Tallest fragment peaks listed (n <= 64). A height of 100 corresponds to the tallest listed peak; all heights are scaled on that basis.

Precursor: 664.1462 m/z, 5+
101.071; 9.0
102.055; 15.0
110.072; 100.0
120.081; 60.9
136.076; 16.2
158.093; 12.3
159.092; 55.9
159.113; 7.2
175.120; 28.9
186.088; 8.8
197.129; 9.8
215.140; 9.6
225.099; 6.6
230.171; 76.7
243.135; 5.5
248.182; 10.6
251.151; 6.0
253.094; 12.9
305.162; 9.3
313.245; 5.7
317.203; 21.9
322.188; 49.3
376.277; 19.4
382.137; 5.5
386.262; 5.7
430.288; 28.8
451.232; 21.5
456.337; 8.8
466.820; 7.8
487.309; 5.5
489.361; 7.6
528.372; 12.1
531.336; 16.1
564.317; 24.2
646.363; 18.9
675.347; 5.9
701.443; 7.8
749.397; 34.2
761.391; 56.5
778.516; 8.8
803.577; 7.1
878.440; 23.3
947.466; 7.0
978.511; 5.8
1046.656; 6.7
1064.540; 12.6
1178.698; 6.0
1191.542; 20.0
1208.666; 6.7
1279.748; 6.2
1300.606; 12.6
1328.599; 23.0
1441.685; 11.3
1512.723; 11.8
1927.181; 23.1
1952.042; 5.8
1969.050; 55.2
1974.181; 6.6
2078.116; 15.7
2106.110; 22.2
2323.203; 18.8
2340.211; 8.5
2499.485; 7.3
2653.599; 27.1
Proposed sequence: [TMT6plex]-SLTN[Deamidated]DWEDHLAVK[TMT6plex]HFSVEGQLEFR
Posterior probability: 0.99
PTMs: a TMT 6/10/11-plex tag on the N-terminus, deamidation on N4 and a TMT 6/10/11-plex tag on K13
Molecular formula: C144[13C]8H228N36[15N]2O45
Theoretical neutral mass: 3315.6930 Da
Precursor error: +0.5 ppm
Intensity explained: 81%
Bonds covered: 20 of 23
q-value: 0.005
Fragment assignments: 175.120 -> y1, 322.188 -> y2, 451.232 -> y3, 564.317 -> y4, 749.397 -> y6, 878.440 -> y7, 1064.540 -> y9, 317.203 -> b1, 430.288 -> b2, 531.336 -> b3, 646.363 -> b4, 761.391 -> b5, 947.466 -> b6, 1191.542 -> b8, 1328.599 -> b9, 1441.685 -> b10, 1512.723 -> b11, 1969.050 -> b13, 2106.110 -> b14, 2340.211 -> b16, 158.093 -> y1-NH3, 305.162 -> y2-NH3, 675.347 -> y5-NH3, 2323.203 -> b16-NH3, 1300.606 -> a9, 2078.116 -> a14, 186.088 -> GQ internal, 197.129 -> LT-H2O internal, 215.140 -> LT internal, 225.099 -> DH-CO internal, 243.135 -> LE internal, 251.151 -> HL internal, 253.094 -> DH internal, 382.137 -> EDH internal, 528.372 -> AVK[TMT6plex] internal, 101.071 -> immonium Q, 102.055 -> immonium E, 110.072 -> immonium H, 120.081 -> immonium F, 159.092 -> immonium W, 230.171 -> cleaved tag

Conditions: The sample under study is from Homo sapiens. Sample conditions: strain: iPSC line with NKX2-1 GFP and SFTPC tdTomato reporters; material: iPSC-derived alveolar epithelial type 2 cells; genotype: doxycycline-inducible KRAS G12D in AAVS1; extract: whole proteome; tmt mix: doxycycline vs vehicle. The digest was prepared with trypsin. The spectra were recorded on Q Exactive HF-X. Fragment peaks have been charge-reduced to 1+ wherever their charge could be determined.